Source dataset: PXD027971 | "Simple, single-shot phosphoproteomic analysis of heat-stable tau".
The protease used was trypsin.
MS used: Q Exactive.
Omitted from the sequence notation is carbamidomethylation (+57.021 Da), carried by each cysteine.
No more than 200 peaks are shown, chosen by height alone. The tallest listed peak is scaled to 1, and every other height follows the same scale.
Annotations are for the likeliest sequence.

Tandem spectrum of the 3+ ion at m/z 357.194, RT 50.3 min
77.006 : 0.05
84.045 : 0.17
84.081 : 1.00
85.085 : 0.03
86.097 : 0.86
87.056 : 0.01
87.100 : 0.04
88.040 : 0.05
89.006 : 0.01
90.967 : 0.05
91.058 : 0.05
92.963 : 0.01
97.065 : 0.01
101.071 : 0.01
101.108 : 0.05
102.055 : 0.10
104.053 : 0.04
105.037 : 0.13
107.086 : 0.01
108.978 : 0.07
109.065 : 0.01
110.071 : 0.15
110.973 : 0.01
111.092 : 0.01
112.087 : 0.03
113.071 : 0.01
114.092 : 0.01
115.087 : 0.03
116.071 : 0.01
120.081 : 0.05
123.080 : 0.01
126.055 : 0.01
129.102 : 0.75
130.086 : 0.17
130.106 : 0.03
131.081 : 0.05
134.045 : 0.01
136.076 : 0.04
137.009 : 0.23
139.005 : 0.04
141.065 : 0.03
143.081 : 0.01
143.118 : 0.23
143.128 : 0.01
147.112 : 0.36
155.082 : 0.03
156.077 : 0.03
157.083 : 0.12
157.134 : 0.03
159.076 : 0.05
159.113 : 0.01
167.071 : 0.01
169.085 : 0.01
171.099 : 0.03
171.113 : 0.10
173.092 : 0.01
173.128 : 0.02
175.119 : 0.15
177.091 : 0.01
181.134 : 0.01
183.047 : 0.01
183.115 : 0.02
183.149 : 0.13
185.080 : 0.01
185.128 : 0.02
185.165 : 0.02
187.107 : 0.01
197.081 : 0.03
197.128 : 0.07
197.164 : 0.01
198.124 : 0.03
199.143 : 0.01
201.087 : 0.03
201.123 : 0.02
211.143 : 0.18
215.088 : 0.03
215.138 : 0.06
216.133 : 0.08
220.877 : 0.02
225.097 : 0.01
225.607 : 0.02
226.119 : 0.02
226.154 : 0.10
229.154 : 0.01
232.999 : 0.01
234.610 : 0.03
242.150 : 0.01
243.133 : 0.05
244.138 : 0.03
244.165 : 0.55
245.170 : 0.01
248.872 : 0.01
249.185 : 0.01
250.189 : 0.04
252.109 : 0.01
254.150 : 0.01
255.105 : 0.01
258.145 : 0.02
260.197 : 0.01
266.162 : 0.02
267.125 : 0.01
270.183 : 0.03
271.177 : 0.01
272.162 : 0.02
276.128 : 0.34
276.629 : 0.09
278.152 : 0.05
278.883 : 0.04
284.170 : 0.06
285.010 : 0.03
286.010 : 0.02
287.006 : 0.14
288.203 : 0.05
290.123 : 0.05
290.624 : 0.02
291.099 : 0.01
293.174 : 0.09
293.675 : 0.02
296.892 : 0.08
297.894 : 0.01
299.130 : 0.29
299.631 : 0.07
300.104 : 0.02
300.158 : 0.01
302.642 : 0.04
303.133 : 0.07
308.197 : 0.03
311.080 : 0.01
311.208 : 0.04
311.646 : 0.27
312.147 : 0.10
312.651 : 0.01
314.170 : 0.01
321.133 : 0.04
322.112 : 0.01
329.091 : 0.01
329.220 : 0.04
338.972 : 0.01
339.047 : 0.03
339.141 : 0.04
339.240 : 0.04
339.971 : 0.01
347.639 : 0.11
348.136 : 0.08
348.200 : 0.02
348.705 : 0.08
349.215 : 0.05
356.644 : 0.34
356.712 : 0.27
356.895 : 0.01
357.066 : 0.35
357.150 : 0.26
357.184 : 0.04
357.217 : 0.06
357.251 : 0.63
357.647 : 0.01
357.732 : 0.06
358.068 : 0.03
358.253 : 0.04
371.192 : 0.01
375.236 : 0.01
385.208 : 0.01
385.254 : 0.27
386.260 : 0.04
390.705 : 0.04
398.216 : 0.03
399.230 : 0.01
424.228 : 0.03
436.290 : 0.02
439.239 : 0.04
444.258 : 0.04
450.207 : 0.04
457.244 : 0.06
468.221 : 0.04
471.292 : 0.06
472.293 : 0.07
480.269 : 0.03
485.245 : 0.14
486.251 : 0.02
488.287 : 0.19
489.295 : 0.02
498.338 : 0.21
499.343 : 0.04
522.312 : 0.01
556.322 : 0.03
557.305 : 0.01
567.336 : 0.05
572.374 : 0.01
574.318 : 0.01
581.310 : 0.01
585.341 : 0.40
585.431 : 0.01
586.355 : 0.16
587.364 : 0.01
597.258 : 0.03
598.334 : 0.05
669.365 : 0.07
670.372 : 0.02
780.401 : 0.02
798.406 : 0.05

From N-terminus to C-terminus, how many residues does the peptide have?
It has 10 residues.

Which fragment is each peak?
147.112 -> y1, 284.170 -> y2, 398.216 -> y3, 485.245 -> y4, 598.334 -> y5, 669.365 -> y6, 798.406 -> y7, 159.076 -> b2, 272.162 -> b3, 129.102 -> y1-H2O, 130.086 -> y1-NH3, 266.162 -> y2-H2O, 468.221 -> y4-NH3, 234.610 -> y4-NH3^2+, 780.401 -> y7-H2O, 390.705 -> y7-H2O^2+, 141.065 -> b2-H2O, 254.150 -> b3-H2O, 131.081 -> a2, 244.165 -> a3, 314.170 -> int LEA, 339.141 -> int SNH, 371.192 -> int GLEA, 84.045 -> E-H2O immonium, 84.081 -> K-NH3 immonium, 86.097 -> L/I immonium, 87.056 -> N immonium, 101.108 -> K immonium, 102.055 -> E immonium, 110.071 -> H immonium, 85.085 -> K-NH3 immonium isotope, 87.100 -> L/I immonium isotope, 130.106 -> y1-H2O isotope, 245.170 -> a3 isotope, 486.251 -> y4 isotope, 670.372 -> y6 isotope

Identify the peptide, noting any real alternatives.
TGLEAISNHK
Probability correct: 99%

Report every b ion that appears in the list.
b2 and b3.

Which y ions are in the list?
y1, y2, y3, y4, y5, y6 and y7.